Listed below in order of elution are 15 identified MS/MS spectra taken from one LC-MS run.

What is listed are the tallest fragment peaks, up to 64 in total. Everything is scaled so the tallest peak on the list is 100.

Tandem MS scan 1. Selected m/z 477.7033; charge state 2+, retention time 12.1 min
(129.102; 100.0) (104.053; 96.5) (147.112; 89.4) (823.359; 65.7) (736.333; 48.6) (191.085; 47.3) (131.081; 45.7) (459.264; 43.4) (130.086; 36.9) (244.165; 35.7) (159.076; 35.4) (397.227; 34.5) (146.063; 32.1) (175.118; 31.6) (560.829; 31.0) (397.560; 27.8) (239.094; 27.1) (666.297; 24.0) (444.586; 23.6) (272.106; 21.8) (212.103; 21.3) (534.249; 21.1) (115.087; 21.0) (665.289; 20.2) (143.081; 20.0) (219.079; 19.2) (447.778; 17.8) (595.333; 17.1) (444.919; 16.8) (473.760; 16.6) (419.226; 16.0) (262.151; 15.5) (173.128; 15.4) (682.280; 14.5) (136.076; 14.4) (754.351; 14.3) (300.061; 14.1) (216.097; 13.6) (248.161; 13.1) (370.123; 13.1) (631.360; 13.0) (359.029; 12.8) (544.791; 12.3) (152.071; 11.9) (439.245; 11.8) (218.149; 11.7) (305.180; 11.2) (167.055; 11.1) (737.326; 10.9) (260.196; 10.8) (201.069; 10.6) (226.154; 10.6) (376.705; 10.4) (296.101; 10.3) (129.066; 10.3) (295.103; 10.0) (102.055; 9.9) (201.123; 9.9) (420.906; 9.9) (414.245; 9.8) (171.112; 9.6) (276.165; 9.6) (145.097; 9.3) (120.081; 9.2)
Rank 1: MSAMDNSAK (near certain, 99%)
Peak labels:
147.112: y1
218.149: y2
305.180: y3
419.226: y4
534.249: y5
665.289: y6
736.333: y7
823.359: y8
219.079: b2
129.102: y1-H2O
130.086: y1-NH3
201.123: y2-NH3
201.069: b2-H2O
272.106: b3-H2O
191.085: a2
104.053: imm M

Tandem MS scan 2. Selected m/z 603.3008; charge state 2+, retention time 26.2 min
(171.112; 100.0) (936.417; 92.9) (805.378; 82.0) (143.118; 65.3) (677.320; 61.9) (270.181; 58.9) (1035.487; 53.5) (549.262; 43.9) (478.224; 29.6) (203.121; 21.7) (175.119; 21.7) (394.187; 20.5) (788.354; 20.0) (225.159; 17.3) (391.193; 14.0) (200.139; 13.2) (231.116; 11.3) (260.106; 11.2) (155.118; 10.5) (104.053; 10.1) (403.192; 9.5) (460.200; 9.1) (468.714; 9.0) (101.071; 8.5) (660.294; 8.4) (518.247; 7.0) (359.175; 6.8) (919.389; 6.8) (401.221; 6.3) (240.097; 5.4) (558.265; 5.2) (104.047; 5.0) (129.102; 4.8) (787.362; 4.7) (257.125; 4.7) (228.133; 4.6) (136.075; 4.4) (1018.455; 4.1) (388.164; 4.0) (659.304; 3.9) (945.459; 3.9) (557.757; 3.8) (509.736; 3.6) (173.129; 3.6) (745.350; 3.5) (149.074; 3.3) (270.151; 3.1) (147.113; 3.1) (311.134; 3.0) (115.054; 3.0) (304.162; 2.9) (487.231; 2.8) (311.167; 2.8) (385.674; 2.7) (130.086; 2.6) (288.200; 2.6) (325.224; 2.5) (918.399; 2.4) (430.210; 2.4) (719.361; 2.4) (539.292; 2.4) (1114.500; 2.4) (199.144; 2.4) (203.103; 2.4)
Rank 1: AVVMQQASSER (near certain, 99%)
Peak labels:
175.119: y1
304.162: y2
391.193: y3
478.224: y4
549.262: y5
677.320: y6
805.378: y7
403.192: y7²⁺
936.417: y8
468.714: y8²⁺
1035.487: y9
518.247: y9²⁺
171.112: b2
270.181: b3
401.221: b4
659.304: y6-H2O
660.294: y6-NH3
787.362: y7-H2O
788.354: y7-NH3
394.187: y7-H2O²⁺
918.399: y8-H2O
919.389: y8-NH3
460.200: y8-NH3²⁺
1018.455: y9-NH3
509.736: y9-NH3²⁺
143.118: a2
199.144: internal VV
203.121: internal VM-CO
231.116: internal VM
257.125: internal QQ
260.106: internal MQ
359.175: internal VMQ
388.164: internal MQQ
487.231: internal VMQQ
101.071: imm Q
104.053: imm M

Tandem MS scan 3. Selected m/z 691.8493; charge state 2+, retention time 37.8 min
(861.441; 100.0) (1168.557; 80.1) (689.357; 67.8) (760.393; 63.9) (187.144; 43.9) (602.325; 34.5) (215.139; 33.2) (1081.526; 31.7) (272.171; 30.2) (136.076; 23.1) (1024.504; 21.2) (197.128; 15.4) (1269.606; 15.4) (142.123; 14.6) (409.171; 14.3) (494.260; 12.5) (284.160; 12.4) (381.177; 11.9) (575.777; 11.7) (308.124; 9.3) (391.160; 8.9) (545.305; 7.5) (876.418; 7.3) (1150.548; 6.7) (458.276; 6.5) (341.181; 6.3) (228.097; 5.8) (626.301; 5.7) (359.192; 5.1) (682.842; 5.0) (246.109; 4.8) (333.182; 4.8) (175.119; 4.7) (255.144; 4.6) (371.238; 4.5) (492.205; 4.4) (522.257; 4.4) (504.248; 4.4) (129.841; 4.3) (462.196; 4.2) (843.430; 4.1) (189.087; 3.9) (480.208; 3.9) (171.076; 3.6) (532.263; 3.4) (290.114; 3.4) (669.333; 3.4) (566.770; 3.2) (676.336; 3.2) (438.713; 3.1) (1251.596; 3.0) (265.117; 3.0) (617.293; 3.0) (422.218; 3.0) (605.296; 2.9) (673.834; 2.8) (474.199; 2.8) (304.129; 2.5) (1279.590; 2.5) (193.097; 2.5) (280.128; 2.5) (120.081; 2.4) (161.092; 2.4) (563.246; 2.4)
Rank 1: ITSGYTASGSSVPR (near certain, 99%)
Peak labels:
175.119: y1
272.171: y2
371.238: y3
458.276: y4
545.305: y5
602.325: y6
689.357: y7
760.393: y8
861.441: y9
1024.504: y10
1081.526: y11
1168.557: y12
1269.606: y13
215.139: b2
359.192: b4
522.257: b5
255.144: y2-NH3
843.430: y9-H2O
422.218: y9-H2O²⁺
532.263: y11-H2O²⁺
1150.548: y12-H2O
575.777: y12-H2O²⁺
1251.596: y13-H2O
626.301: y13-H2O²⁺
197.128: b2-H2O
284.160: b3-H2O
341.181: b4-H2O
504.248: b5-H2O
605.296: b6-H2O
676.336: b7-H2O
187.144: a2
494.260: a5
682.842: precursor-H2O²⁺
161.092: internal TS-CO
171.076: internal TS-H2O
189.087: internal TS
228.097: internal TSG-H2O
246.109: internal TSG
265.117: internal YT
290.114: internal SGY-H2O
308.124: internal SGY
409.171: internal TSGY
136.076: imm Y

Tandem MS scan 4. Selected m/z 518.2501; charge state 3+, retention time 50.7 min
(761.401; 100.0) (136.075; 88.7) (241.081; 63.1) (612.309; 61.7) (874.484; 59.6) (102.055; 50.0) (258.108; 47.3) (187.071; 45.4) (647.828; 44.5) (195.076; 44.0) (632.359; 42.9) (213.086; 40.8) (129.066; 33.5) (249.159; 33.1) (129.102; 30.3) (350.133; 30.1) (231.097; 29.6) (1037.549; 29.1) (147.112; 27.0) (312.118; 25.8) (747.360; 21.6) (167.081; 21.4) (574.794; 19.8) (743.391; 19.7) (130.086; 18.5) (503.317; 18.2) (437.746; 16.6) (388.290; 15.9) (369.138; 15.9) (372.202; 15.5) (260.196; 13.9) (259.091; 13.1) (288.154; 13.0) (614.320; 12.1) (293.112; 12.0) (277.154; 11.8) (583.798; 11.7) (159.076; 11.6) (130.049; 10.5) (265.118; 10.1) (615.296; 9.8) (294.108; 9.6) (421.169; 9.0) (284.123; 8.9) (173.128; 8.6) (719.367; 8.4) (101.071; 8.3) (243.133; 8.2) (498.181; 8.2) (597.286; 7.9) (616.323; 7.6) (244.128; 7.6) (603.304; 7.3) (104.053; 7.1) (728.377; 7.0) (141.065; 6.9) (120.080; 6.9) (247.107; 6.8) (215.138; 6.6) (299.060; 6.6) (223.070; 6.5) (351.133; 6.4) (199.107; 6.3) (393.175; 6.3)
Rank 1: EEAGEYLEEDKLK (near certain, 99%)
Peak labels:
147.112: y1
260.196: y2
388.290: y3
503.317: y4
632.359: y5
761.401: y6
874.484: y7
437.746: y7²⁺
1037.549: y8
583.798: y9²⁺
612.309: y10²⁺
647.828: y11²⁺
259.091: b2
129.102: y1-H2O
130.086: y1-NH3
743.391: y6-H2O
372.202: y6-H2O²⁺
574.794: y9-H2O²⁺
603.304: y10-H2O²⁺
241.081: b2-H2O
312.118: b3-H2O
369.138: b4-H2O
498.181: b5-H2O
102.055: a1
231.097: a2
101.071: internal AG-CO
129.066: internal AG
159.076: internal GE-CO
187.071: internal GE
215.138: internal LE-CO
243.133: internal LE
244.128: internal DK
249.159: internal YL-CO
258.108: internal EAG
265.118: internal EY-CO
277.154: internal YL
293.112: internal EY
350.133: internal GEY
421.169: internal AGEY
136.075: imm Y

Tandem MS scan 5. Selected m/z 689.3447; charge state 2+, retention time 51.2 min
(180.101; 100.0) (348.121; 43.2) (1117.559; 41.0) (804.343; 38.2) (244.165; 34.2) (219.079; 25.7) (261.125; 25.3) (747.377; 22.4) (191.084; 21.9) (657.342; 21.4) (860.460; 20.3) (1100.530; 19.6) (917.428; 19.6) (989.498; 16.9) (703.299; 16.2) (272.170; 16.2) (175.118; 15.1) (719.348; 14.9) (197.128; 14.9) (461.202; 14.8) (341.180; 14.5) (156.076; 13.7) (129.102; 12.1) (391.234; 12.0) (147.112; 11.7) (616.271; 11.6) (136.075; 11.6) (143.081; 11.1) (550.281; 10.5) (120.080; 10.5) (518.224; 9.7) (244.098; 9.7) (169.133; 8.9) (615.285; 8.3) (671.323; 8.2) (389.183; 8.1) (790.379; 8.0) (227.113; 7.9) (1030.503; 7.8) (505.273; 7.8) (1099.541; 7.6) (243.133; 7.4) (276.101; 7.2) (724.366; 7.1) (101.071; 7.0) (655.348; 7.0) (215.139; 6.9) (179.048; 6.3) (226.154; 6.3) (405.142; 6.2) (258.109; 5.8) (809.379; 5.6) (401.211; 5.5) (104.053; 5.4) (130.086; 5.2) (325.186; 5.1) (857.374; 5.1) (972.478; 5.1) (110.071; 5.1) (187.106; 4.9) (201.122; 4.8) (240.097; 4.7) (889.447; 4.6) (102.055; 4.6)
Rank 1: LM[Oxidation]QEINQNFPK (near certain, 99%)
Peak labels:
147.112: y1
244.165: y2
391.234: y3
505.273: y4
747.377: y6
860.460: y7
989.498: y8
1117.559: y9
261.125: b2
389.183: b3
518.224: b4
129.102: y1-H2O
130.086: y1-NH3
226.154: y2-H2O
972.478: y8-NH3
1099.541: y9-H2O
1100.530: y9-NH3
550.281: y9-H2O²⁺
197.128: b2-CH4SO
325.186: b3-CH4SO
657.342: precursor-CH4SO²⁺
405.142: internal M[Oxidation]QE
101.071: imm Q
102.055: imm E
104.053: imm M
120.080: imm F

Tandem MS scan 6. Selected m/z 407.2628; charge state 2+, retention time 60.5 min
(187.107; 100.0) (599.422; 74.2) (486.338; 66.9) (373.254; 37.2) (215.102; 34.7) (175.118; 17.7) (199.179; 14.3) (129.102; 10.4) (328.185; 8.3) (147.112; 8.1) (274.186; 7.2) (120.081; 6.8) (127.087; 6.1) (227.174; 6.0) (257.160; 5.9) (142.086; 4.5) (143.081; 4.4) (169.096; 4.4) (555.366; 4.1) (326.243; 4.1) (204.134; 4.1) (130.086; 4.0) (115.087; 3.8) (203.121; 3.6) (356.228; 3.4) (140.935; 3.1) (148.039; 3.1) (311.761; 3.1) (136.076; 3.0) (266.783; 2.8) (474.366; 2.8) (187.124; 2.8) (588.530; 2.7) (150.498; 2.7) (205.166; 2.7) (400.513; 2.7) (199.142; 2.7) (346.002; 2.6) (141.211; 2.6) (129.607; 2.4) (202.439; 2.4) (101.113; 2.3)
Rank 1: DVIIVVR (near certain, 99%)
Peak labels:
175.118: y1
274.186: y2
373.254: y3
486.338: y4
599.422: y5
215.102: b2
328.185: b3
257.160: y2-NH3
356.228: y3-NH3
187.107: a2
199.142: internal VV
199.179: internal II-CO
227.174: internal II
326.243: internal VII

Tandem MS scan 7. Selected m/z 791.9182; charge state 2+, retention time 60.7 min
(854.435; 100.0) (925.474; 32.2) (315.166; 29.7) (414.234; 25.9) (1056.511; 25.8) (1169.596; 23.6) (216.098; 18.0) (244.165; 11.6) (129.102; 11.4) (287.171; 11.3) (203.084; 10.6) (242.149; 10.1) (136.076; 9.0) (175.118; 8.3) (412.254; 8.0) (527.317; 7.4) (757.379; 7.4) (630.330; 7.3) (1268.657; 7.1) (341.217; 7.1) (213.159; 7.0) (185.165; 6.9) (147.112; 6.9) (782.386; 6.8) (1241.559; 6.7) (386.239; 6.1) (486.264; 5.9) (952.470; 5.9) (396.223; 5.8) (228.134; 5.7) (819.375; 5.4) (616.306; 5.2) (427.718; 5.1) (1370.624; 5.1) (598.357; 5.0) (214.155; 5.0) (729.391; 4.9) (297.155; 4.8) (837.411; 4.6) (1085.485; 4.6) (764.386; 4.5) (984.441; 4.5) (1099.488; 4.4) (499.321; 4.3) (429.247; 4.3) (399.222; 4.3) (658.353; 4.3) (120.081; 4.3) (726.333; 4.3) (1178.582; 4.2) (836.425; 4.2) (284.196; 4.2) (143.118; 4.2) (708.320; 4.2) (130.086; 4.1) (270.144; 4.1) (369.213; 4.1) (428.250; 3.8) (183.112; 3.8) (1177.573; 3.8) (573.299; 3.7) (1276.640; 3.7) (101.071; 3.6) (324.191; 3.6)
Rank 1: SGAVVIMAPPSSGPANK (near certain, 99%)
Peak labels:
147.112: y1
429.247: y4
486.264: y5
573.299: y6
757.379: y8
854.435: y9
427.718: y9²⁺
925.474: y10
1056.511: y11
1169.596: y12
1268.657: y13
216.098: b3
315.166: b4
414.234: b5
527.317: b6
658.353: b7
729.391: b8
129.102: y1-H2O
130.086: y1-NH3
836.425: y9-H2O
837.411: y9-NH3
297.155: b4-H2O
396.223: b5-H2O
287.171: a4
386.239: a5
499.321: a6
185.165: internal VI-CO
203.084: internal MA
213.159: internal VI
228.134: internal GAV

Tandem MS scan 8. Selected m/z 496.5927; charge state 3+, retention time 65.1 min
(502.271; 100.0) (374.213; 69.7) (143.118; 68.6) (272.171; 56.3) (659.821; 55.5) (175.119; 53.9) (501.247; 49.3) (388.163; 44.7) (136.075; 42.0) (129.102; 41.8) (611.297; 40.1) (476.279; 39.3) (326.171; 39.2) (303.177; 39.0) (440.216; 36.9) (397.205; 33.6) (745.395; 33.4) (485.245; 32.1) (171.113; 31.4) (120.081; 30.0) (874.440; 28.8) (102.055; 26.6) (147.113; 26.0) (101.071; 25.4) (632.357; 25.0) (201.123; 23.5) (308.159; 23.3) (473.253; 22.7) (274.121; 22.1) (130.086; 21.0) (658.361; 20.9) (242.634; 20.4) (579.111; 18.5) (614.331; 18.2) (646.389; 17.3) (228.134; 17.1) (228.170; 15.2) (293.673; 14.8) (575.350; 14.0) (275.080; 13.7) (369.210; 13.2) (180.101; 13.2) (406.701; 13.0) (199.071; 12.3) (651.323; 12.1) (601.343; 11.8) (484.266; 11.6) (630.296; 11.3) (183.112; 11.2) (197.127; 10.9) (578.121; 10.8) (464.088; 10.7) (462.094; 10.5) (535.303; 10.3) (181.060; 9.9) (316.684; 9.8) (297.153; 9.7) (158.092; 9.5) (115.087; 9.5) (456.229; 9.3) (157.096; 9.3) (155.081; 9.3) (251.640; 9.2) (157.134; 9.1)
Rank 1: IC[Carbamidomethyl]NLIESGVQAGAR (near certain, 99%)
Peak labels:
175.119: y1
303.177: y3
374.213: y4
502.271: y5
251.640: y5²⁺
601.343: y6
658.361: y7
745.395: y8
874.440: y9
274.121: b2
388.163: b3
501.247: b4
614.331: b5
158.092: y1-NH3
485.245: y5-NH3
473.253: a4
101.071: imm Q
102.055: imm E

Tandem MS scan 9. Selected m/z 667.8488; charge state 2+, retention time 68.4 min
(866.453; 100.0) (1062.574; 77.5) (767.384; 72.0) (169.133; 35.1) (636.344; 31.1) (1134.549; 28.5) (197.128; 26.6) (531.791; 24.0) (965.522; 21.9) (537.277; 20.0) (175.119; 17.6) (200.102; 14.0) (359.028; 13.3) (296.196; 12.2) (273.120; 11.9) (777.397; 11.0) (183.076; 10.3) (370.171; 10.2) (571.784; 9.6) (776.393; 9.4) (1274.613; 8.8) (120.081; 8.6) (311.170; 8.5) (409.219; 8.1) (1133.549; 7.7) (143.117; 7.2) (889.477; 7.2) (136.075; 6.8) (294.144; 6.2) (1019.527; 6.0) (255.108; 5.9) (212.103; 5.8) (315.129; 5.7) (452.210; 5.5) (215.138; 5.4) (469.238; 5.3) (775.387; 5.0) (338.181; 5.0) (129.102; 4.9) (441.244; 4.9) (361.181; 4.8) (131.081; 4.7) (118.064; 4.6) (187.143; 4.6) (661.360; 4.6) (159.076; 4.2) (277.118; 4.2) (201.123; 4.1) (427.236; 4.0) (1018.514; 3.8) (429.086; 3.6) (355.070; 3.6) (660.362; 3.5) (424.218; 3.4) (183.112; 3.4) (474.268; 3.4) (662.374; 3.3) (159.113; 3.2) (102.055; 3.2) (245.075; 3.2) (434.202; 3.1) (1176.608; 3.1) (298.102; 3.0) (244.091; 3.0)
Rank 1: ASNPVVMVQAYR (near certain, 99%)
Peak labels:
175.119: y1
338.181: y2
409.219: y3
537.277: y4
636.344: y5
767.384: y6
866.453: y7
965.522: y8
1062.574: y9
531.791: y9²⁺
1176.608: y10
159.076: b2
273.120: b3
370.171: b4
469.238: b5
255.108: b3-H2O
452.210: b5-NH3
131.081: a2
441.244: a5
169.133: internal PV-CO
197.128: internal PV
200.102: internal QA
212.103: internal NP
296.196: internal PVV
311.170: internal NPV
427.236: internal PVVM
136.075: imm Y

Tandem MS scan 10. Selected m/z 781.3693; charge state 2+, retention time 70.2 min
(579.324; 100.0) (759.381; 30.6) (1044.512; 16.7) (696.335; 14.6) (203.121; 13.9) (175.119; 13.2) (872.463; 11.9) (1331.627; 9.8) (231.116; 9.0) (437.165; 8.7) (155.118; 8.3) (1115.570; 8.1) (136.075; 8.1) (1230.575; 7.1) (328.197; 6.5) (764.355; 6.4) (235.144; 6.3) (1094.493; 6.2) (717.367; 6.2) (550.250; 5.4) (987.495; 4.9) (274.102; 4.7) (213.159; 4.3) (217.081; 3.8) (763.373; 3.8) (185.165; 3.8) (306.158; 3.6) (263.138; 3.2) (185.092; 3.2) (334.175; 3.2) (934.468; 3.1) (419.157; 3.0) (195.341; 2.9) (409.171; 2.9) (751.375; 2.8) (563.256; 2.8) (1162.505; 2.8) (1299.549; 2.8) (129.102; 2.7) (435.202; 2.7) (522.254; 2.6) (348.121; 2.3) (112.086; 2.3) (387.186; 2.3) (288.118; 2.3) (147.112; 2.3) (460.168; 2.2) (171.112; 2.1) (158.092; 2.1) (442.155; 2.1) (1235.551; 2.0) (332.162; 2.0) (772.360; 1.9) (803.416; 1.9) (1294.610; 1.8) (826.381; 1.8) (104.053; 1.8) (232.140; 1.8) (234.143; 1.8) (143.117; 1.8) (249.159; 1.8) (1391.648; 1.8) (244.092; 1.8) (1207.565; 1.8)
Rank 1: VMTDAGDLPVQEMR (near certain, 99%)
Peak labels:
175.119: y1
306.158: y2
435.202: y3
563.256: y4
759.381: y6
872.463: y7
987.495: y8
1044.512: y9
1230.575: y11
1331.627: y12
231.116: b2
332.162: b3
158.092: y1-NH3
203.121: a2
772.360: precursor-H2O²⁺
244.092: internal DAG
288.118: internal TDA
348.121: internal MTD
419.157: internal MTDA
104.053: imm M
112.086: imm R-NH3

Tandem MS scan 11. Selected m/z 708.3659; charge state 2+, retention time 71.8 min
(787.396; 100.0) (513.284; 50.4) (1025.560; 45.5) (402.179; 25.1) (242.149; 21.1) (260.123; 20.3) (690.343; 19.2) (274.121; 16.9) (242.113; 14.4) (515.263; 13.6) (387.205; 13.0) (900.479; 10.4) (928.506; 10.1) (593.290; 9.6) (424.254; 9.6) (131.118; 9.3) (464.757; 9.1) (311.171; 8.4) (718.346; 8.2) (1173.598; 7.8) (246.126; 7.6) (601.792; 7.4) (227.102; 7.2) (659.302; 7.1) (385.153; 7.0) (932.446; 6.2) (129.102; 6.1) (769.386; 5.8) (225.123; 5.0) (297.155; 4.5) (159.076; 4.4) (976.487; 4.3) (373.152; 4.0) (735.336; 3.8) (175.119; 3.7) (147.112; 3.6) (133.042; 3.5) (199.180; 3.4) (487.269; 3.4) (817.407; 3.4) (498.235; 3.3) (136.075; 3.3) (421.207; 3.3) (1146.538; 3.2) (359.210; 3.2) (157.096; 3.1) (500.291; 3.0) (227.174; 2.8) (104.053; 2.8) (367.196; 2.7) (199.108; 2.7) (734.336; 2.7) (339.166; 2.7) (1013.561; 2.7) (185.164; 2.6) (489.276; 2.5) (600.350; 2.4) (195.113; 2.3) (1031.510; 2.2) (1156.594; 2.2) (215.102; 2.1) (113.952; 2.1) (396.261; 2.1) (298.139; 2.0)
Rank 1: GVLDVDVGGDSNIR (very likely, 90%)
Peak labels:
175.119: y1
489.276: y4
718.346: y7
817.407: y8
932.446: y9
1031.510: y10
1146.538: y11
157.096: b2
367.196: b4-H2O
129.102: a2

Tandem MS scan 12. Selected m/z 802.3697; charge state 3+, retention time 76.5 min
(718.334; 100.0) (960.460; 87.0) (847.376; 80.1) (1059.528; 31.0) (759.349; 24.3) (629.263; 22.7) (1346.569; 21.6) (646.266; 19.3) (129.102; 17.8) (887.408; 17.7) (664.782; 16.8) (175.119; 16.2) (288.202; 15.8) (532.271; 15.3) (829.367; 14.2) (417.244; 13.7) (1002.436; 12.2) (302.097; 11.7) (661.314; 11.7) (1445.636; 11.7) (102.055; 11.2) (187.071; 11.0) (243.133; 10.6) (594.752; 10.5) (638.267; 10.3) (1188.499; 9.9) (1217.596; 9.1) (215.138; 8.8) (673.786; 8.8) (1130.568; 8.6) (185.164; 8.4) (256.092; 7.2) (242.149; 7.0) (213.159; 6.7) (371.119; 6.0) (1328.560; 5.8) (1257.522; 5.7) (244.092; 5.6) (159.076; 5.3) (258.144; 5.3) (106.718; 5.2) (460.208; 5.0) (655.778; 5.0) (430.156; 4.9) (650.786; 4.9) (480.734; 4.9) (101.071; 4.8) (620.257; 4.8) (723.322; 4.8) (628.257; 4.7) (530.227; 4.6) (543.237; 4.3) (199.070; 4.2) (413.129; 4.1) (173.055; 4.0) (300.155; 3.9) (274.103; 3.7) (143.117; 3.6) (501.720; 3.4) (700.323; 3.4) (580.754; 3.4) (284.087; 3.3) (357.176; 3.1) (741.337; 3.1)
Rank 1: KSEDGEIQDGESAVLEGEDELR (near certain, 99%)
Peak labels:
175.119: y1
288.202: y2
417.244: y3
532.271: y4
661.314: y5
718.334: y6
847.376: y7
960.460: y8
480.734: y8²⁺
1059.528: y9
1130.568: y10
1217.596: y11
646.266: b6
759.349: b7
887.408: b8
1002.436: b9
501.720: b9²⁺
530.227: b10²⁺
1188.499: b11
594.752: b11²⁺
638.267: b12²⁺
1346.569: b13
673.786: b13²⁺
1445.636: b14
723.322: b14²⁺
700.323: y6-H2O
829.367: y7-H2O
628.257: b6-H2O
741.337: b7-H2O
1257.522: b12-H2O
629.263: b12-H2O²⁺
1328.560: b13-H2O
664.782: b13-H2O²⁺
159.076: internal SA
173.055: internal DG
185.164: internal VL-CO
187.071: internal GE
213.159: internal VL
215.138: internal EI-CO
242.149: internal IQ
243.133: internal EI
244.092: internal QD
256.092: internal GES-H2O
258.144: internal SAV
274.103: internal GES
284.087: internal EDG-H2O
300.155: internal GEI
302.097: internal EDG
357.176: internal IQD
430.156: internal QDGE
101.071: imm Q
102.055: imm E

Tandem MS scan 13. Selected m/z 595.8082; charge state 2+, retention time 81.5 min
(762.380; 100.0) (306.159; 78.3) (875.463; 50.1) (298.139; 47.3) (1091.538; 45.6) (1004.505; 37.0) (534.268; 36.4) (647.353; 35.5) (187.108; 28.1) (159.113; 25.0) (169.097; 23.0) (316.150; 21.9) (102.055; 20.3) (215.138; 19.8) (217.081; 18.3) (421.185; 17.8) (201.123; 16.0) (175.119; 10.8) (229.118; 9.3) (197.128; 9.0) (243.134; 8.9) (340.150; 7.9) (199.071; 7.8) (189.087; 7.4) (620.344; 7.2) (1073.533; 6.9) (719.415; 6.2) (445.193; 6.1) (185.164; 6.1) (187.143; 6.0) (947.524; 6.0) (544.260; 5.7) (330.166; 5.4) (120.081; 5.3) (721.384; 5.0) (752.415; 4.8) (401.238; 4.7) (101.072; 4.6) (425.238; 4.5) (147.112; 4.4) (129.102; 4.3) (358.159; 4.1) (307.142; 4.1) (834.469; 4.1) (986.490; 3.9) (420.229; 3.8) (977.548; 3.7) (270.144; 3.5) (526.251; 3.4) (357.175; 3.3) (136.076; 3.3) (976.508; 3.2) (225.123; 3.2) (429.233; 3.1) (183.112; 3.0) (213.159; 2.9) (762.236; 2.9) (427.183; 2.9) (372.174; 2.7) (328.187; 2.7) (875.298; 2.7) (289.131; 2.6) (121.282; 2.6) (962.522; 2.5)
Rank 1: VSEIDILDMR (near certain, 99%)
Peak labels:
175.119: y1
306.159: y2
421.185: y3
534.268: y4
647.353: y5
762.380: y6
875.463: y7
1004.505: y8
1091.538: y9
187.108: b2
316.150: b3
429.233: b4
544.260: b5
289.131: y2-NH3
986.490: y8-H2O
1073.533: y9-H2O
169.097: b2-H2O
298.139: b3-H2O
526.251: b5-H2O
752.415: b7-H2O
159.113: a2
401.238: a4
189.087: internal SE-CO
199.071: internal SE-H2O
201.123: internal ID-CO
215.138: internal EI-CO
217.081: internal SE
225.123: internal EI-H2O
229.118: internal ID
243.134: internal EI
330.166: internal SEI
340.150: internal EID-H2O
358.159: internal EID
445.193: internal SEID
102.055: imm E

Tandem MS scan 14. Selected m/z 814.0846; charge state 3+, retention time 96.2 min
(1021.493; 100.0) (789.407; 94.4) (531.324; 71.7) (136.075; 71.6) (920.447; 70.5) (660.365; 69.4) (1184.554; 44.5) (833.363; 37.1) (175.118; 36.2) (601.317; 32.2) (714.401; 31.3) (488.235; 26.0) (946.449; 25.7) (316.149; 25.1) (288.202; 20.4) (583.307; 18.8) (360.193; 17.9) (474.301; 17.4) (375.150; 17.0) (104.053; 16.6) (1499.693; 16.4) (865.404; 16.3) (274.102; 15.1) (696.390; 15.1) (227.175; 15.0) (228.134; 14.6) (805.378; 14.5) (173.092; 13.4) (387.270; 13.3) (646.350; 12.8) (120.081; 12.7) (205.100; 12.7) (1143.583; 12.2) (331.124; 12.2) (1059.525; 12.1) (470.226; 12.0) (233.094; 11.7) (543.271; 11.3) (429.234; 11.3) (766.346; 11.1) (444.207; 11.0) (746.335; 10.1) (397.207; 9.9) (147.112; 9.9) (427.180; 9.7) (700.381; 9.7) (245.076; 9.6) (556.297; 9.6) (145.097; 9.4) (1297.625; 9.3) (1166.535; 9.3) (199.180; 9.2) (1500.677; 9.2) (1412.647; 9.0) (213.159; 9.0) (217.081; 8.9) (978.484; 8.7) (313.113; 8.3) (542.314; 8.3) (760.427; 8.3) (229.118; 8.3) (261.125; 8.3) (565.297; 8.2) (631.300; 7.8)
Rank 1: ATSDLLLVQSDLYTMEEGSVLR (near certain, 99%)
Peak labels:
175.118: y1
288.202: y2
387.270: y3
474.301: y4
531.324: y5
660.365: y6
789.407: y7
920.447: y8
1021.493: y9
1184.554: y10
1499.693: y13
173.092: b2
375.150: b4
488.235: b5
601.317: b6
714.401: b7
1143.583: b11
805.378: y14-H2O²⁺
470.226: b5-H2O
583.307: b6-H2O
696.390: b7-H2O
145.097: a2
199.180: internal LL-CO
205.100: internal TM-CO
213.159: internal LV
227.175: internal LL
228.134: internal VQ
229.118: internal DL
233.094: internal TM
274.102: internal EGS
313.113: internal QSD-H2O
316.149: internal SDL
331.124: internal QSD
429.234: internal SDLL
444.207: internal QSDL
104.053: imm M
136.075: imm Y

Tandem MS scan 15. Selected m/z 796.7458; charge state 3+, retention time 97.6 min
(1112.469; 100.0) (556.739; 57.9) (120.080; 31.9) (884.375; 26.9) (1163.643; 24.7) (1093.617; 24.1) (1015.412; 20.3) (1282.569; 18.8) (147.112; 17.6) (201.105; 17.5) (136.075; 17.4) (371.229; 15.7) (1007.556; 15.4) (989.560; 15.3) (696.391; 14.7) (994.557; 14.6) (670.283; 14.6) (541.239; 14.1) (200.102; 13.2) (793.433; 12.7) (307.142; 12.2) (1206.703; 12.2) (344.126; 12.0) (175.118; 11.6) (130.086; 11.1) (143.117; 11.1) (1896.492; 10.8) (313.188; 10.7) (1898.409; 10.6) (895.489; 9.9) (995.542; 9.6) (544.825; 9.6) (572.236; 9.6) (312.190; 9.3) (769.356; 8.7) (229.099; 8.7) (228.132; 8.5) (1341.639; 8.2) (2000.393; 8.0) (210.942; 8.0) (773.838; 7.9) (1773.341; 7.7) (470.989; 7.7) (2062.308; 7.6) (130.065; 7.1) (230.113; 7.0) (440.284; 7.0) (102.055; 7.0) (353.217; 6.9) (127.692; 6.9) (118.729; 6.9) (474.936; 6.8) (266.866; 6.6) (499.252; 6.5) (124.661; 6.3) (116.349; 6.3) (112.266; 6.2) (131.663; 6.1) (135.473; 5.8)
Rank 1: VGITPDLPLTVGLPMDVESFC[Carbamidomethyl]K (near certain, 99%)
Peak labels:
147.112: y1
307.142: y2
541.239: y4
670.283: y5
769.356: y6
884.375: y7
1015.412: y8
1112.469: y9
556.739: y9²⁺
1282.569: y11
371.229: b4
696.391: b7
793.433: b8
1007.556: b10
1163.643: b12
130.086: y1-NH3
353.217: b4-H2O
989.560: b10-H2O
201.105: internal PM-CO
229.099: internal PM
312.190: internal ITP
344.126: internal PMD
572.236: internal PMDVE
102.055: imm E
120.080: imm F

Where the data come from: The sample material stems from Marchantia polymorpha. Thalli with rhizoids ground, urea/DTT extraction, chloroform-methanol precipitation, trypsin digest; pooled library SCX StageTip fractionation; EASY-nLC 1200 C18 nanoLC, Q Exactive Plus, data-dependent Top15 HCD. Sample details: run type: fraction series; material: thallus with rhizoids; pooled conditions: Tak-1, Tak-2, Mpfer-1, Mpmri-1; extract: strong cation exchange fractionation; fraction: SCX fraction 5. The protease here was trypsin. Recorded with HCD fragmentation (instrument: Q Exactive Plus).